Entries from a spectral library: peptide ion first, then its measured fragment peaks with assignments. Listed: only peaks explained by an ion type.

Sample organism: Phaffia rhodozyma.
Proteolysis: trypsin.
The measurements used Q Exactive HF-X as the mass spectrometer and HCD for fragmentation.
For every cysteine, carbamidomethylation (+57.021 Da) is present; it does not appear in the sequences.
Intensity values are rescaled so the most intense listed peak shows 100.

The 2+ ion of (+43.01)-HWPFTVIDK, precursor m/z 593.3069
110.07 (40.5) imm H
120.08 (16.7) imm F
129.10 (24.2) y1-H2O+
130.09 (18.5) y1-NH3+
147.11 (30.1) y1+
153.08 (49.0) a1+
159.09 (25.7) imm W
173.13 (22.0) int(TV-CO)
181.07 (83.2) b1+
201.12 (38.0) int(TV)
262.14 (39.6) y2+
346.18 (14.6) int(PFT)
367.15 (26.0) b2+
375.22 (16.5) y3+
445.24 (26.4) int(PFTV)
575.34 (14.8) y5+
584.79 (16.5) parent-NH3++
819.46 (100.0) y7+
1005.54 (23.8) y8+
Estimated confidence: probable, 90%

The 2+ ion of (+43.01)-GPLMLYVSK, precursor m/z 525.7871
129.10 (14.6) y1-H2O+
130.09 (8.9) y1-NH3+
136.08 (8.3) imm Y
147.11 (16.9) y1+
183.15 (36.0) int(PL-CO)
198.09 (69.8) b2+
211.14 (19.1) int(PL)
216.13 (11.4) y2-H2O+
234.14 (61.2) y2+
245.13 (15.6) int(LM)
277.15 (14.1) int(LY)
283.18 (27.3) a3+
311.17 (44.4) b3+
333.21 (32.4) y3+
342.18 (7.6) int(PLM)
408.19 (23.6) int(MLY)
442.21 (12.2) b4+
475.77 (19.7) y8++
496.28 (42.7) y4+
609.36 (58.2) y5+
740.40 (100.0) y6+
853.49 (48.4) y7+
Estimated confidence: probable, 85%